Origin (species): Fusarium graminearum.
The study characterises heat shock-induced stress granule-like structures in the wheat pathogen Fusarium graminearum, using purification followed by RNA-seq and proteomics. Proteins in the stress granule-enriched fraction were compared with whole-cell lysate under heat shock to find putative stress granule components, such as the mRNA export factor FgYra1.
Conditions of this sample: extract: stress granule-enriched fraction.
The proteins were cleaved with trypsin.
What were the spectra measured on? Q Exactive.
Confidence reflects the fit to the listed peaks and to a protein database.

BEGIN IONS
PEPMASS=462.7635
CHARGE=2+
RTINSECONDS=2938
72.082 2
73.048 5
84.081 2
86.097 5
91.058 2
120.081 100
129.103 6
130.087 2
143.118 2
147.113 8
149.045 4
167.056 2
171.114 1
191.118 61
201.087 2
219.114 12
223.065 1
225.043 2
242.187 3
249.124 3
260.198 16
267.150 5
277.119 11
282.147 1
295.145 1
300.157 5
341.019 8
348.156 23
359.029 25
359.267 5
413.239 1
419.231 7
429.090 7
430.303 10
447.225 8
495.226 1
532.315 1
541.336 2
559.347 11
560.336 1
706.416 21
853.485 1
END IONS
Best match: AFFEAVLK
Est. probability: 99%
Calculated mass: 923.5117 Da; Precursor mass error: +0.9 ppm; Bond coverage: 7 of 7; Source protein: KAP NTPase domain-containing protein (FUG_LOCUS511582, A0A2H3FCZ3); Protein's organism: Gibberella zeae; Precursor neutral mass: 923.512 Da
Fragment annotation:
imm(V) 72.082
imm(K-17) 84.081
imm(L/I) 86.097
imm(F) 120.081
y1-18 129.103
y1-17 130.087
int AV-28 143.118
y1 147.113
int AV 171.114
a2 191.118
int EA 201.087
b2 219.114
y2-18 242.187
int FE-28 249.124
y2 260.198
int FF-28 267.150
int FE 277.119
int EAV-18 282.147
int FF 295.145
int EAV 300.157
int FEA 348.156
y3 359.267
int EAVL 413.239
y4 430.303
int FEAV 447.225
b4 495.226
y5-18 541.336
y5 559.347
y6 706.416
y7 853.485